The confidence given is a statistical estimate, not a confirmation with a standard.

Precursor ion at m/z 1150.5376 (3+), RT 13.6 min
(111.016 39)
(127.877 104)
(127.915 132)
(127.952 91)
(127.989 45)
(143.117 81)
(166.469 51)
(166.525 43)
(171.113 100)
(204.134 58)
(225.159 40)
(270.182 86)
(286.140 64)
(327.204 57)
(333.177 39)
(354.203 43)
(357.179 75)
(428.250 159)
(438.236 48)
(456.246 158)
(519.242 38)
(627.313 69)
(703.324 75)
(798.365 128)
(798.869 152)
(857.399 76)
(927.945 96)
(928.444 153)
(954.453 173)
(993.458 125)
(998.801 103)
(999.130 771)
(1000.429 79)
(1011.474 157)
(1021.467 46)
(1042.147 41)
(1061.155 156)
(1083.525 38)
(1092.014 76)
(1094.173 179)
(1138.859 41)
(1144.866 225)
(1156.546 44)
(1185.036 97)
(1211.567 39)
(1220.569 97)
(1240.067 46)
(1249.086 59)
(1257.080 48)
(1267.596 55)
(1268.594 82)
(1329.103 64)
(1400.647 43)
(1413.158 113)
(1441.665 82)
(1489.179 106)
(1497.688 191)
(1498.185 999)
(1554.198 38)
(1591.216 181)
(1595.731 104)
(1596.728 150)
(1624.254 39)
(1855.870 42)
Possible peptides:
  GLVGEP[Oxidation]GP[Oxidation]AGSKGETGNKGEP[Oxidation]GSAGAQGPPGPSGEEGK, 0.35
Ions assigned: 143.117 -> a2 | 171.113 -> b2 | 204.134 -> y2 | 270.182 -> b3 | 286.140 -> int VGE | 327.204 -> b4 | 333.177 -> y3 | 428.250 -> a5 | 438.236 -> b5-H2O | 456.246 -> b5 | 519.242 -> y5 | 703.324 -> y7 | 798.365 -> y18^2+ | 798.869 -> y18^2+ isotope | 857.399 -> y9 | 927.945 -> b20^2+ | 928.444 -> b20^2+ isotope | 954.453 -> b11 | 993.458 -> y11-H2O | 1011.474 -> y11 | 1092.014 -> b24^2+ | 1144.866 -> precursor-NH3^3+ | 1211.567 -> b27-NH3^2+ | 1240.067 -> b28-NH3^2+ | 1267.596 -> y14 | 1268.594 -> y14 isotope | 1489.179 -> y33-NH3^2+ | 1497.688 -> y33^2+ | 1595.731 -> y18 | 1596.728 -> y18 isotope

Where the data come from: Sample origin: Rattus norvegicus. Recorded for this sample: material: decellularized polycaprolactone fiber reinforced biotube. The digestion used trypsin. Instrument = Orbitrap Fusion; fragmentation = HCD.